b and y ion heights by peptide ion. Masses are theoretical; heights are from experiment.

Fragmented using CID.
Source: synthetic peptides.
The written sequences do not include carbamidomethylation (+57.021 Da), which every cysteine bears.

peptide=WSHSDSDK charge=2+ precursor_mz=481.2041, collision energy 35
147.113 : 30 y1, 262.140 : 20 y2, 274.119 : 310 b2, 344.648 : 100 y6(2+), 349.172 : 140 y3,
350.638 : 40 b6(2+), 388.164 : 30 y7(2+), 408.151 : 10 b7(2+), 411.178 : 20 b3, 464.199 : 120 y4,
498.210 : 20 b4, 613.237 : 130 b5, 688.290 : 1000 y6, 700.269 : 20 b6, 815.295 : 130 b7

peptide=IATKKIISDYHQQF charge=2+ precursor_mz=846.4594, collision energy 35
286.176 : 20 b3, 414.271 : 20 b4, 422.203 : 30 y3, 428.287 : 30 b8(2+), 485.800 : 20 b9(2+),
542.366 : 140 b5, 559.262 : 100 y4, 635.861 : 70 b11(2+), 639.828 : 30 y10(2+), 655.450 : 230 b6,
699.891 : 510 b12(2+), 703.875 : 80 y11(2+), 722.326 : 600 y5, 754.399 : 320 y12(2+), 763.920 : 1000 b13(2+),
768.534 : 510 b7, 789.917 : 80 y13(2+), 837.353 : 330 y6, 855.566 : 60 b8, 924.385 : 440 y7,
970.593 : 620 b9, 1037.469 : 360 y8, 1133.656 : 200 b10, 1150.553 : 360 y9, 1270.715 : 230 b11,
1278.648 : 200 y10, 1398.774 : 140 b12

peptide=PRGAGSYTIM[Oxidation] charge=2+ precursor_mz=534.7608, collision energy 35
166.053 : 300 y1, 254.161 : 10 b2, 263.640 : 30 b6(2+), 279.137 : 110 y2, 380.185 : 50 y3,
382.220 : 20 b4, 395.696 : 370 b8(2+), 439.241 : 20 b5, 452.238 : 90 b9(2+), 486.234 : 20 y9(2+),
526.273 : 1000 b6, 543.248 : 10 y4, 630.280 : 10 y5, 687.302 : 20 y6, 689.337 : 140 b7,
758.339 : 180 y7, 790.384 : 100 b8, 815.360 : 10 y8, 903.468 : 430 b9

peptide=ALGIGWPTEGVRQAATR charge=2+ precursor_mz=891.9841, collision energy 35
347.204 : 48 y3, 355.234 : 48 b4, 412.255 : 71 b5, 418.241 : 71 y4, 429.749 : 214 y8(2+),
544.794 : 48 y10(2+), 546.299 : 262 y5, 593.320 : 476 y11(2+), 598.335 : 286 b6, 683.367 : 24 b13(2+),
686.360 : 238 y12(2+), 695.388 : 48 b7, 702.401 : 190 y6, 714.871 : 262 y13(2+), 754.404 : 48 b15(2+),
771.413 : 167 y14(2+), 796.435 : 71 b8, 799.924 : 310 y15(2+), 804.928 : 48 b16(2+), 856.466 : 238 y16(2+),
858.490 : 1000 y8, 925.478 : 95 b9, 987.533 : 95 y9, 1081.568 : 95 b11, 1088.581 : 71 y10,
1185.633 : 357 y11, 1237.669 : 262 b12, 1365.727 : 48 b13, 1371.713 : 24 y12, 1428.734 : 95 y13,
1436.765 : 71 b14, 1507.802 : 95 b15, 1541.818 : 24 y14, 1608.849 : 262 b16

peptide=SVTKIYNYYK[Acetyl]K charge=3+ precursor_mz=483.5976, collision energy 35
159.113 : 80 y2(2+), 187.108 : 60 b2, 317.218 : 10 y2, 322.176 : 20 y4(2+), 379.198 : 10 y5(2+),
581.319 : 20 y8(2+), 631.843 : 1000 y9(2+), 643.345 : 40 y4, 806.441 : 10 b7

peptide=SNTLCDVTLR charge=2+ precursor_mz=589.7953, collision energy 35
175.119 : 40 y1, 202.082 : 110 b2, 288.203 : 120 y2, 302.177 : 10 y5(2+), 303.130 : 180 b3,
382.192 : 30 y6(2+), 389.251 : 370 y3, 416.214 : 100 b4, 438.734 : 30 y7(2+), 488.319 : 120 y4,
489.258 : 150 y8(2+), 546.279 : 90 y9(2+), 576.245 : 120 b5, 603.346 : 230 y5, 691.272 : 60 b6,
763.377 : 1000 y6, 790.340 : 90 b7, 876.461 : 310 y7, 891.388 : 30 b8, 977.508 : 250 y8,
1004.472 : 20 b9

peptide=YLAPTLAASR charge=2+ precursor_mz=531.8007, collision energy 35
175.119 : 100 y1, 259.158 : 40 y5(2+), 262.151 : 30 y2, 277.155 : 610 b2, 333.188 : 50 y3,
348.192 : 440 b3, 358.208 : 220 y7(2+), 393.727 : 440 y8(2+), 404.225 : 90 y4, 445.245 : 30 b4,
450.269 : 30 y9(2+), 517.309 : 120 y5, 546.292 : 100 b5, 618.357 : 50 y6, 659.376 : 50 b6,
715.410 : 1000 y7, 730.413 : 40 b7, 786.447 : 800 y8, 801.451 : 20 b8, 888.483 : 40 b9,
899.531 : 10 y9

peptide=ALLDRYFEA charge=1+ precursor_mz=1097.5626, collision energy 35
413.239 : 20 b4, 569.341 : 200 b5, 685.330 : 1000 y5, 732.404 : 60 b6, 800.357 : 40 y6,
879.472 : 150 b7, 913.441 : 20 y7, 1008.515 : 820 b8, 1026.526 : 660 y8

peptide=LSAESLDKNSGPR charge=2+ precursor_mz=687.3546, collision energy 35
201.123 : 50 b2, 272.160 : 70 b3, 329.193 : 90 y3, 387.199 : 10 y7(2+), 401.203 : 80 b4,
416.225 : 190 y4, 443.741 : 40 y8(2+), 479.746 : 20 b9(2+), 487.257 : 340 y9(2+), 488.235 : 40 b5,
523.262 : 10 b10(2+), 530.268 : 510 y5, 551.778 : 140 y10(2+), 587.297 : 860 y11(2+), 600.299 : 10 b12(2+),
601.319 : 60 b6, 630.813 : 870 y12(2+), 658.363 : 1000 y6, 716.346 : 210 b7, 773.390 : 710 y7,
844.441 : 70 b8, 886.474 : 430 y8, 958.484 : 80 b9, 973.506 : 760 y9, 1045.516 : 50 b10,
1102.549 : 160 y10, 1173.586 : 120 y11, 1199.590 : 20 b12, 1260.618 : 20 y12

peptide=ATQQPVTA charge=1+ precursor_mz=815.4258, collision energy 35
290.171 : 20 y3, 301.151 : 20 b3, 387.224 : 870 y4, 429.209 : 350 b4, 515.282 : 200 y5,
526.262 : 50 b5, 625.330 : 790 b6, 643.341 : 140 y6, 726.378 : 1000 b7, 744.389 : 40 y7

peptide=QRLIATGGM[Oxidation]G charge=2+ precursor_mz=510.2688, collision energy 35
223.075 : 119 y2, 280.096 : 90 y3, 337.118 : 239 y4, 398.251 : 478 b3, 399.235 : 134 b8(2+),
438.165 : 880 y5, 446.239 : 45 y9(2+), 472.753 : 911 b9(2+), 582.372 : 1000 b5, 622.286 : 269 y7,
683.420 : 612 b6, 740.441 : 209 b7, 797.463 : 239 b8

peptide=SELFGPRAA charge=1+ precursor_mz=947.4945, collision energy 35
330.166 : 20 b3, 414.246 : 30 y4, 471.267 : 40 y5, 618.336 : 40 y6, 731.420 : 1000 y7,
787.410 : 210 b7, 858.447 : 80 b8

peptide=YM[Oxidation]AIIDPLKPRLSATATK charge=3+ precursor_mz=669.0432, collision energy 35
311.106 : 90 b2, 382.143 : 80 b3, 472.780 : 30 y9(2+), 495.227 : 60 b4, 531.289 : 20 b9(2+),
536.827 : 20 y10(2+), 578.314 : 10 y6, 593.369 : 40 y11(2+), 608.311 : 20 b5, 641.896 : 610 y12(2+),
657.866 : 20 b11(2+), 691.398 : 10 y7, 699.409 : 130 y13(2+), 714.408 : 10 b12(2+), 723.338 : 60 b6,
755.951 : 410 y14(2+), 757.924 : 20 b13(2+), 793.442 : 20 b14(2+), 812.493 : 250 y15(2+), 848.012 : 1000 y16(2+),
879.485 : 20 b16(2+), 921.529 : 20 y17(2+), 930.008 : 30 b17(2+), 933.475 : 10 b8, 944.552 : 20 y9

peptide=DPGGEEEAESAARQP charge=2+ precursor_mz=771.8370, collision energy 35
400.230 : 80 y3, 456.173 : 30 b5, 471.267 : 100 y4, 542.305 : 50 y5, 544.254 : 10 y10(2+),
585.215 : 40 b6, 608.776 : 20 y11(2+), 629.337 : 140 y6, 650.276 : 90 b13(2+), 665.797 : 110 y13(2+),
714.258 : 1000 b7, 758.379 : 60 y7, 785.295 : 60 b8, 829.416 : 70 y8, 914.337 : 100 b9,
958.459 : 50 y9, 1001.369 : 40 b10, 1072.406 : 70 b11, 1087.501 : 60 y10, 1143.444 : 90 b12,
1216.544 : 20 y11, 1273.566 : 10 y12, 1299.545 : 130 b13, 1330.587 : 20 y13, 1427.603 : 30 b14